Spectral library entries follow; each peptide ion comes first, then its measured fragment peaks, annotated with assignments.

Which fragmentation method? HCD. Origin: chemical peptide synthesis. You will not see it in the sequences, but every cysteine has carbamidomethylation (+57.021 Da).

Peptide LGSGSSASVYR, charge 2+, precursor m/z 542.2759
136.08 7 immonium Y
171.11 9 b_2
175.12 2 y_1
258.14 6 b_3
261.09 3
278.11 16
297.16 2 b_4-H2O
315.17 3 b_4
338.18 5 y_2
349.15 7
384.19 4 b_5-H2O
391.16 2
402.20 3 b_5
419.16 2
436.18 2
437.25 3 y_3
439.21 2
448.22 13 y_9-H2O++
457.22 13 y_9++
471.22 2 b_6-H2O
476.73 3 y_10-H2O++
485.73 6 y_10++
518.27 2
524.27 19
524.76 7
525.28 2
532.77 5
533.27 100 p-H2O++
548.30 8
560.27 2 b_7
595.32 9 y_5
647.38 7
682.35 13 y_6
734.40 10
769.38 8 y_7
805.44 18
826.41 9 y_8
913.44 12 y_9
919.48 3
970.46 12 y_10
Match probability: 99%